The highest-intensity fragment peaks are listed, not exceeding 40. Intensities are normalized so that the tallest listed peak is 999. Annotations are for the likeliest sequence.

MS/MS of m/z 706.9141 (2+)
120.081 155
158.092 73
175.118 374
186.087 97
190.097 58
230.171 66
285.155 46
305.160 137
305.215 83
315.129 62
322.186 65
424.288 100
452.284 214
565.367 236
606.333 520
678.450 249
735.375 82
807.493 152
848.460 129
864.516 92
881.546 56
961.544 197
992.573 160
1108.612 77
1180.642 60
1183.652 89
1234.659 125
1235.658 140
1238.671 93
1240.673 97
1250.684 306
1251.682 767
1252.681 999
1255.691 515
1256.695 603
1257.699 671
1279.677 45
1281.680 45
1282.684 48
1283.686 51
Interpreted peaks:
- 175.118: y1
- 322.186: y2
- 606.333: y5
- 735.375: y6
- 848.460: y7
- 961.544: y8
- 452.284: b1
- 565.367: b2
- 678.450: b3
- 807.493: b4
- 864.516: b5
- 992.573: b6
- 158.092: y1-NH3
- 305.160: y2-NH3
- 424.288: a1
- 285.155: int GQV
- 315.129: int EGQ
- 120.081: imm(F)
- 305.215: tag ion
Suggested sequence: (tmtpro)-FLLEGQVFR
Probability correct: 99%
Modifications: a TMTpro tag on the N-terminus
Molecular formula: C61[13C]7H106N14[15N]2O16
Share of listed intensity explained: 38%
Bonds covered: 8 of 8
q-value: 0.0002
Protein match: Probable ATP-dependent RNA helicase DHX37 (DHX37, Q8IY37)
Measured neutral mass: 1411.814 Da

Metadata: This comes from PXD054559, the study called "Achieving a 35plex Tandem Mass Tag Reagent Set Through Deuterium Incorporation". Source species: Homo sapiens. The protease here was trypsin. Fragmentation = HCD.